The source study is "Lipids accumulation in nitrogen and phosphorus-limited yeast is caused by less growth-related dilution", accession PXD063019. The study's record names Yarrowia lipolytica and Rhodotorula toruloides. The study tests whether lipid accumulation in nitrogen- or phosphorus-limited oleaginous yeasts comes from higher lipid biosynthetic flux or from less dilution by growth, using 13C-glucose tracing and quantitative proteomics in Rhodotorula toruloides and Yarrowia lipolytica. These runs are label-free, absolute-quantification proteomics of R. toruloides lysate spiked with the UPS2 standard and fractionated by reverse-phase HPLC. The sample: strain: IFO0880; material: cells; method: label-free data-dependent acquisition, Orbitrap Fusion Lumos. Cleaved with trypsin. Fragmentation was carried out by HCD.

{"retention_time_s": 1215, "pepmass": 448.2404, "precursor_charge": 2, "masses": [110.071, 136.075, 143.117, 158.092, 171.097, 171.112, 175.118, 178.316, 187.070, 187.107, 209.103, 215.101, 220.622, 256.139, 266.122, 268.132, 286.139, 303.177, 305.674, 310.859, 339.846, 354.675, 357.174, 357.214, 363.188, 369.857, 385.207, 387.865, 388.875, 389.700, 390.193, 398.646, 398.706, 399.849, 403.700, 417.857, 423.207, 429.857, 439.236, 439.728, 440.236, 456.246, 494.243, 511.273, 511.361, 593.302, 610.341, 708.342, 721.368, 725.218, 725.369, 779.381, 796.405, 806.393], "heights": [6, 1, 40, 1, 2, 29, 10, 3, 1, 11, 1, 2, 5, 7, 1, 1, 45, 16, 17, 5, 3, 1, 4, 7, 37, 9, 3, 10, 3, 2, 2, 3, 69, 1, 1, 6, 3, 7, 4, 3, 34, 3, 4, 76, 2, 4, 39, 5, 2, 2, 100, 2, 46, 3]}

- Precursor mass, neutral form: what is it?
  894.466 Da, found by subtracting 1.00728 from the m/z and multiplying the difference by 2.

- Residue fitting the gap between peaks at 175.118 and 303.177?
  The gap is 128.059, which matches glutamine (Q), residue mass 128.059.

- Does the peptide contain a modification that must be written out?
  No, there is none to report.

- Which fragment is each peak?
  175.118 y1 +R, 303.177 y2 +Q, 440.236 y3 +H, 511.273 y4 +A, 256.139 y4++, 610.341 y5 +V, 305.674 y5++, 725.369 y6 +D, 363.188 y6++, 796.405 y7 +A, 398.706 y7++, 171.112 b2 +VA, 286.139 b3 +D, 385.207 b4 +V, 456.246 b5 +A, 593.302 b6 +H, 721.368 b7 +Q, 158.092 y1-NH3, 423.207 y3-NH3, 494.243 y4-NH3, 708.342 y6-NH3, 354.675 y6-NH3++, 779.381 y7-NH3, 389.700 y7-H2O++, 390.193 y7-NH3++, 268.132 b3-H2O, 143.117 a2, 357.214 a4, 439.236 precursor-H2O++, 439.728 precursor-NH3++, 187.070 internal-AD, 187.107 internal-DV-CO, 209.103 internal-AH, 215.101 internal-DV, 266.122 internal-HQ, 357.174 internal-ADVA, 110.071 immonium H

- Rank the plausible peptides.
  VADVAHQR [99%]

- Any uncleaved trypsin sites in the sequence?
  No.